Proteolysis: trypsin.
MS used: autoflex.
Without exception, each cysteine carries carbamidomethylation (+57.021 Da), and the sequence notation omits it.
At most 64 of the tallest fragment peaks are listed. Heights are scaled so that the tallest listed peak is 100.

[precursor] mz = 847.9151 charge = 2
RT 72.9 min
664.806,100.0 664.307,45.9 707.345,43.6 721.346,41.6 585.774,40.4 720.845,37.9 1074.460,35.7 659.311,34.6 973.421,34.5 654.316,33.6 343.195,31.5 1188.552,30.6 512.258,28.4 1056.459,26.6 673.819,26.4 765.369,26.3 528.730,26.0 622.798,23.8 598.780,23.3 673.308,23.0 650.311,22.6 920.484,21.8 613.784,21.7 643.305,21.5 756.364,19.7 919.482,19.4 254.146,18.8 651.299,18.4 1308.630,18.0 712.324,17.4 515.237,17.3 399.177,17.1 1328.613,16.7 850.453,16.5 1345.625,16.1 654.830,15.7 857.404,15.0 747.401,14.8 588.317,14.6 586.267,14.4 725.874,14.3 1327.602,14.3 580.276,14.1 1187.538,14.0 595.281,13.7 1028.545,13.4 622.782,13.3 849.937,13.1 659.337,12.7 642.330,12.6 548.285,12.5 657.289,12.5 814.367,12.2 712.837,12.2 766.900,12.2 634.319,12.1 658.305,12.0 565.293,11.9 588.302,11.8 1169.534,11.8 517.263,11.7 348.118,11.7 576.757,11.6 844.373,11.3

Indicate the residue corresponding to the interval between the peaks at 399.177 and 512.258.
The spacing of 113.081 matches leucine or isoleucine (L/I), whose residue mass is 113.084.

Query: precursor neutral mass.
1693.816 Da, found by subtracting 1.00728 from the m/z and multiplying the difference by 2.

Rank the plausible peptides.
FHNIMSNETIGTLAF
Est. probability: 99%

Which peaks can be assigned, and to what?
343.195: internal-GTLA, 399.177: b3+, 512.258: b4+, 528.730: b9-H2O++, 585.774: b10-NH3++, 613.784: b11-H2O++, 622.798: b11++, 643.305: b5+, 664.307: b12-H2O++, 664.806: b12-NH3++, 673.308: b12++, 712.324: b6-H2O+, 720.845: b13-H2O++, 721.346: b13-NH3++, 756.364: b14-H2O++, 765.369: b14++, 844.373: b7+, 973.421: b8+, 1056.459: b9-H2O+, 1074.460: b9+, 1169.534: b10-H2O+, 1187.538: b10+, 1327.602: b12-H2O+, 1328.613: b12-NH3+, 1345.625: b12+

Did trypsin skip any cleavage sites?
It has none.

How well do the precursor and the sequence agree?
The calculated m/z comes out at 847.9140, for an error of +1.3 ppm.